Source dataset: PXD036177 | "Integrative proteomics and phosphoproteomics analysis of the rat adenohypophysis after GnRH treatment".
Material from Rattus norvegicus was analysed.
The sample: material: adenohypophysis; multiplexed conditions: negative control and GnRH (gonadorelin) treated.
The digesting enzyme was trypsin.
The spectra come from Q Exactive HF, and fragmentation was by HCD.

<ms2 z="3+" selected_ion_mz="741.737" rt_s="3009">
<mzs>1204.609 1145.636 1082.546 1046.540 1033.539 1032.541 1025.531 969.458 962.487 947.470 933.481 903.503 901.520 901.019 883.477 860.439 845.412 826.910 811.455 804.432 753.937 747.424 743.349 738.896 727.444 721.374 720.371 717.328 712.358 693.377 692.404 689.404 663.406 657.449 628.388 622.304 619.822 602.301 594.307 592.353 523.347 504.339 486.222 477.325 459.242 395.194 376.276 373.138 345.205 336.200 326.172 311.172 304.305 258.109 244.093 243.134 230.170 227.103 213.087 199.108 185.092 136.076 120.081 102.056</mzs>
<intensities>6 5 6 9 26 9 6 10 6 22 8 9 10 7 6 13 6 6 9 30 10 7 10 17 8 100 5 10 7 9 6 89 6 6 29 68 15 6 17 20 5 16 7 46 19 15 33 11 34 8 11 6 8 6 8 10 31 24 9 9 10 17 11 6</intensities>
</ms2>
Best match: [TMT6plex]-EQDDLLVLLADQDQK[TMT6plex] with a sodium ion in place of a proton (+21.982 Da); the site is not settled
Confidence in the match: 30%
Alternative assignments: none in contention
Labelled peaks: 102.056: imm E; 230.170: whole tag; 376.276: y1; 504.339: y2; 602.301: b3; 717.328: b4; 747.424: y4; 753.937: y11(2+); 811.455: y12(2+); 1025.531: b7-17